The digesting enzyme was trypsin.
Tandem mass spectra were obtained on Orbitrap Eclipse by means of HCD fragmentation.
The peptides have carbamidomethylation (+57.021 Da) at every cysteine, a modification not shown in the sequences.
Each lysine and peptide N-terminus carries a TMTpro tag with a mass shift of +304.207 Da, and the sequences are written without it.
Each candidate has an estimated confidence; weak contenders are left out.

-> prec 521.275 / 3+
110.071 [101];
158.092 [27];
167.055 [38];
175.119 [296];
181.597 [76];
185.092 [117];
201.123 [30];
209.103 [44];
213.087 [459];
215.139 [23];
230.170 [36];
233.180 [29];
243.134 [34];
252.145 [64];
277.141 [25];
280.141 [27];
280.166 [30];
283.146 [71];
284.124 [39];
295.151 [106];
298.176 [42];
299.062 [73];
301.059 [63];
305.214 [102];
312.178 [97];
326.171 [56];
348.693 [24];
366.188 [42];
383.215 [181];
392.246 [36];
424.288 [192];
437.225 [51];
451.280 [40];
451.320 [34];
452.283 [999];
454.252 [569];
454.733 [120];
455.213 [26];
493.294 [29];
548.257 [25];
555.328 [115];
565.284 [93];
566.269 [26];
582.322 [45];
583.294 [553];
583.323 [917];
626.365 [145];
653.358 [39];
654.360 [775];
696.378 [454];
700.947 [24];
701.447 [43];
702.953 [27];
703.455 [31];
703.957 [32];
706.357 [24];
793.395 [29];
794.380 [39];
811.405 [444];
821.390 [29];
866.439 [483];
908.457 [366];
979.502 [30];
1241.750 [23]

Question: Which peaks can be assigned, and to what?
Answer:
* 110.071 = imm(H)
* 158.092 = y1-NH3+
* 175.119 = y1+
* 185.092 = int PD-CO
* 209.103 = int AH
* 213.087 = int PD
* 215.139 = int IE-CO
* 243.134 = int IE
* 280.141 = int AAH
* 283.146 = y5-H2O++
* 284.124 = int APD
* 295.151 = y2-NH3+
* 305.214 = whole tag
* 312.178 = y2+
* 326.171 = int PDI
* 348.693 = y6++
* 366.188 = y3-NH3+
* 383.215 = y3+
* 424.288 = a1+
* 437.225 = y4-NH3+
* 452.283 = b1+
* 454.252 = y4+
* 454.733 = y8++
* 455.213 = int PDIE
* 555.328 = a2+
* 565.284 = y5-H2O+
* 566.269 = y5-NH3+
* 583.294 = y5+
* 583.323 = b2+
* 626.365 = a3+
* 654.360 = b3+
* 696.378 = y6+
* 793.395 = y7-H2O+
* 794.380 = y7-NH3+
* 811.405 = y7+
* 866.439 = b5+
* 908.457 = y8+
* 979.502 = y9+

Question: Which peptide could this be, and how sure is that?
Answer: FMAPDIEAAHR 99%

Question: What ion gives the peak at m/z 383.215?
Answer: Assignment for m/z 383.215: y3+, i.e. the last 3 residues (AHR), charge 1+.

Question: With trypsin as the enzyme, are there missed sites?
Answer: Missed sites: 0.

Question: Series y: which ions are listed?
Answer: y1, y2, y3, y4, y5, y6, y7, y8 and y9.